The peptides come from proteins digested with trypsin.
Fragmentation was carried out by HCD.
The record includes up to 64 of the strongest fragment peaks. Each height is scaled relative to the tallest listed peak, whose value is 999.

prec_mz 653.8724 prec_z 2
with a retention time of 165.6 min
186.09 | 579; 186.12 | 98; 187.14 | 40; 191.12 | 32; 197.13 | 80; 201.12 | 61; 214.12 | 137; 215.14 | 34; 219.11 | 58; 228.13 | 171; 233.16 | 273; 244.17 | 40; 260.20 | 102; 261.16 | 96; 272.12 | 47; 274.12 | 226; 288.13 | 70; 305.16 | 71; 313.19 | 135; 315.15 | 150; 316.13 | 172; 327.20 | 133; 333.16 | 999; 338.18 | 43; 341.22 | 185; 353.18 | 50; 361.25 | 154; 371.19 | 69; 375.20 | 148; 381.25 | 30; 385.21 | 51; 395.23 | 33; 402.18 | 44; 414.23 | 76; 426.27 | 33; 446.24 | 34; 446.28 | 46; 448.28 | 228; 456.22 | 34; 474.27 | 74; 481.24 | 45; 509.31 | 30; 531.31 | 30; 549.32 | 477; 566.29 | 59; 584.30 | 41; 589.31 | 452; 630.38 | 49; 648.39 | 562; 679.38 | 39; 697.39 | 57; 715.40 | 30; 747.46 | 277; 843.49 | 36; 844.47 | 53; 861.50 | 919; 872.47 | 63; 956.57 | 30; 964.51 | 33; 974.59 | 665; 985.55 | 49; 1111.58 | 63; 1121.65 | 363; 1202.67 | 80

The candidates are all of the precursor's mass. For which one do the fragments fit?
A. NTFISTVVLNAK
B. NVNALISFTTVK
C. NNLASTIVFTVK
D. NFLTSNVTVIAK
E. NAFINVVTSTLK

E, namely NAFINVVTSTLK. Looking at matched b and y ions, we get 0 for A, 2 for B, 0 for C, 1 for D and 12 for E.

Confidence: 0.99
Annotation: y2 = 260.20, y3 = 361.25, y4 = 448.28, y5 = 549.32, y6 = 648.39, y7 = 747.46, y8 = 861.50, y9 = 974.59, y10 = 1121.65, b2 = 186.09, b3 = 333.16, b4 = 446.24, y5-H2O = 531.31, y6-H2O = 630.38, y8-H2O = 843.49, y8-NH3 = 844.47, y9-H2O = 956.57, b3-H2O = 315.15, b3-NH3 = 316.13, a3 = 305.16, internal-NV-CO = 186.12, internal-TL-CO = 187.14, internal-AF-CO = 191.12, internal-TL-H2O = 197.13, internal-VT = 201.12, internal-NV = 214.12, internal-TL = 215.14, internal-AF = 219.11, internal-IN = 228.13, internal-FI-CO = 233.16, internal-FI = 261.16, internal-NVV = 313.19, internal-INV = 327.20, internal-FIN = 375.20, internal-NVVT = 414.23, internal-INVV = 426.27, internal-FINV = 474.27